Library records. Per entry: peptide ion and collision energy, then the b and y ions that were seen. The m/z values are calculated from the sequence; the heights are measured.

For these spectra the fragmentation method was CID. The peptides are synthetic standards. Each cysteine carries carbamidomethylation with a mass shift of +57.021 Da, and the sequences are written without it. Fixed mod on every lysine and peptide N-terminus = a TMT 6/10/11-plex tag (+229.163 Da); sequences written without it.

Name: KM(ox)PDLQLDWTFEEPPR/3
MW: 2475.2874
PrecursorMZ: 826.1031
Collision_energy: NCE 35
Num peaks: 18
369.224 55 y(3)
473.775 36 b(4)²⁺
498.267 27 y(4)
594.347 18 b(6)²⁺
627.310 9 y(5)
650.889 18 b(7)²⁺
708.402 100 b(8)²⁺
709.341 9 y(11)²⁺
774.378 18 y(6)
801.442 9 b(9)²⁺
851.966 9 b(10)²⁺
875.426 27 y(7)
990.021 36 b(12)²⁺
1054.542 73 b(13)²⁺
1061.505 73 y(8)
1176.532 27 y(9)
1289.616 18 y(10)
1530.759 36 y(12)

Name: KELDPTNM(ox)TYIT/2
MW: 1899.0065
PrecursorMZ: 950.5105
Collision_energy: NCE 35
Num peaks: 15
587.428 9 b(1)
628.866 3 b(7)²⁺
702.384 13 b(8)²⁺
716.471 11 b(2)
752.908 19 b(9)²⁺
829.555 12 b(3)
834.439 60 b(10)²⁺
859.387 31 y(7)
890.981 100 b(11)²⁺
944.582 8 b(4)
956.439 14 y(8)
1071.466 1 y(9)
1142.682 3 b(6)
1256.725 3 b(7)
1403.760 1 b(8)

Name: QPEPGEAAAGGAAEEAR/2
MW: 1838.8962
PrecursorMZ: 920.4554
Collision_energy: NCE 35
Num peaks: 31
358.229 40 b(1)
375.199 4 y(3)
455.282 2 b(2)
504.241 1 y(4)
575.278 2 y(5)
584.324 31 b(3)
628.797 8 y(14)²⁺
646.315 3 y(6)
703.337 5 y(7)
738.398 3 b(5)
741.845 6 y(16)²⁺
760.358 13 y(8)
831.396 11 y(9)
867.441 14 b(6)
902.433 9 y(10)
938.478 5 b(7)
973.470 22 y(11)
1009.515 8 b(8)
1080.552 7 b(9)
1102.512 3 y(12)
1137.574 4 b(10)
1159.534 4 y(13)
1194.595 2 b(11)
1256.587 67 y(14)
1265.632 3 b(12)
1336.669 3 b(13)
1385.629 2 y(15)
1465.712 7 b(14)
1482.682 100 y(16)
1594.755 8 b(15)
1665.792 4 b(16)

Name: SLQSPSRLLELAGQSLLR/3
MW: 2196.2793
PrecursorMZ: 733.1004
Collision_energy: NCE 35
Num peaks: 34
288.203 2 y(2)
317.202 12 b(1)
401.287 4 y(3)
430.286 14 b(2)
488.319 8 y(4)
493.285 48 b(7)²⁺
549.827 10 b(8)²⁺
550.327 8 y(10)²⁺
558.345 38 b(3)
606.369 26 b(9)²⁺
616.378 8 y(5)
645.377 54 b(4)
670.890 90 b(10)²⁺
673.399 52 y(6)
684.920 4 y(12)²⁺
744.436 48 y(7)
762.951 42 b(12)²⁺
776.962 16 y(14)²⁺
791.462 40 b(13)²⁺
820.478 34 y(15)²⁺
829.462 8 b(6)
855.491 60 b(14)²⁺
857.520 82 y(8)
884.507 22 y(16)²⁺
899.007 100 b(15)²⁺
941.049 62 y(17)²⁺
955.549 48 b(16)²⁺
985.563 16 b(7)
986.563 40 y(9)
1012.091 42 b(17)²⁺
1099.647 26 y(10)
1211.731 2 b(9)
1212.731 28 y(11)
1340.774 4 b(10)

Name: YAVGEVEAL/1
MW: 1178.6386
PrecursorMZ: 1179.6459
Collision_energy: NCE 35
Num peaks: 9
393.234 10 b(1)
464.271 18 b(2)
563.339 25 b(3)
620.361 11 b(4)
749.403 68 b(5)
787.420 1 y(8)
848.472 54 b(6)
977.514 100 b(7)
1048.551 86 b(8)